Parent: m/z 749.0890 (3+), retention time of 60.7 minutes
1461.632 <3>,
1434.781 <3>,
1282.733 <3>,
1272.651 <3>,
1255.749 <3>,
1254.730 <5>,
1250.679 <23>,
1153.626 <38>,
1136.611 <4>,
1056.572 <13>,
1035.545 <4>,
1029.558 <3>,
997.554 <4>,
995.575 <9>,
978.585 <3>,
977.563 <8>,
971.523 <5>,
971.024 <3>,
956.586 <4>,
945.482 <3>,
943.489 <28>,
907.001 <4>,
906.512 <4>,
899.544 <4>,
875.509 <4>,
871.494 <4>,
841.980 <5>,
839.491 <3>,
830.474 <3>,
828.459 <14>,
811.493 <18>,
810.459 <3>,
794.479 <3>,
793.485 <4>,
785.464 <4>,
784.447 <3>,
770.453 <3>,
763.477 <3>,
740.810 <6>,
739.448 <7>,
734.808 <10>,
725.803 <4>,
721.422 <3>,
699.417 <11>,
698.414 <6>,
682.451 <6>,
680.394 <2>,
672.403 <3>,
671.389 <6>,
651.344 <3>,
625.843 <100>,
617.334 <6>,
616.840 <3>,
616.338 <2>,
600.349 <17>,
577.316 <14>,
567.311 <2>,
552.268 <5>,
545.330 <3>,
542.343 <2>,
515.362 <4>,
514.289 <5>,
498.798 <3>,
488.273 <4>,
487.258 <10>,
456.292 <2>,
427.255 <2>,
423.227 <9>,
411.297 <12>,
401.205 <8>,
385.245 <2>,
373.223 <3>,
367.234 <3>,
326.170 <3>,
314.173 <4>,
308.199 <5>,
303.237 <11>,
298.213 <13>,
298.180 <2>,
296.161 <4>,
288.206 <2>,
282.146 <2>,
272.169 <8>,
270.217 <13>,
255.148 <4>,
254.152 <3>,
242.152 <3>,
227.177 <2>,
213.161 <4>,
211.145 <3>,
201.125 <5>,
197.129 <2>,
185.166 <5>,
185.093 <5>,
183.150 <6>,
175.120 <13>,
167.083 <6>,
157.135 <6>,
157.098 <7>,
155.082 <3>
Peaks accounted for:
175.120: y1
272.169: y2
373.223: y3
487.258: y4
600.349: y5
699.417: y6
828.459: y7
943.489: y8
1056.572: y9
1153.626: y10
577.316: y10++
1250.679: y11
625.843: y11++
298.213: b2
411.297: b3
682.451: b5
811.493: b6
995.575: b8
255.148: y2-NH3
616.840: y11-H2O++
617.334: y11-NH3++
793.485: b6-H2O
977.563: b8-H2O
871.494: b15-NH3++
157.135: a1
270.217: a2
157.098: internal PS-CO
167.083: internal PS-H2O
183.150: internal PI-CO
185.093: internal PS
185.166: internal VI-CO
201.125: internal LS
211.145: internal PI
213.161: internal VI
227.177: internal LL
282.146: internal PSP
296.161: internal K[Propionyl]E-H2O
308.199: internal PPI
314.173: internal K[Propionyl]E
326.170: internal PID
367.234: internal LSK[Propionyl]-H2O
385.245: internal LSK[Propionyl]
401.205: internal SK[Propionyl]E
423.227: internal PPID
514.289: internal LSK[Propionyl]E
552.268: internal PPIDE
Ranking: {"K[Propionyl]LLSK[Propionyl]EPSPPIDEVINTPR": 0.70, "[Propionyl]-KLLSK[Propionyl]EPSPPIDEVINTPR": 0.20}
Same sequence; the site is what is uncertain.
Protein match: Importin subunit alpha-7 (KPNA6, O60684)
Species: Homo sapiens

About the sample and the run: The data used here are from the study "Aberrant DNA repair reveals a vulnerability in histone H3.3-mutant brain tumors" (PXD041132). The sample under study is from Homo sapiens. The enzyme used for digestion was trypsin. For these measurements the instrument was Q Exactive HF and fragmentation was done by HCD.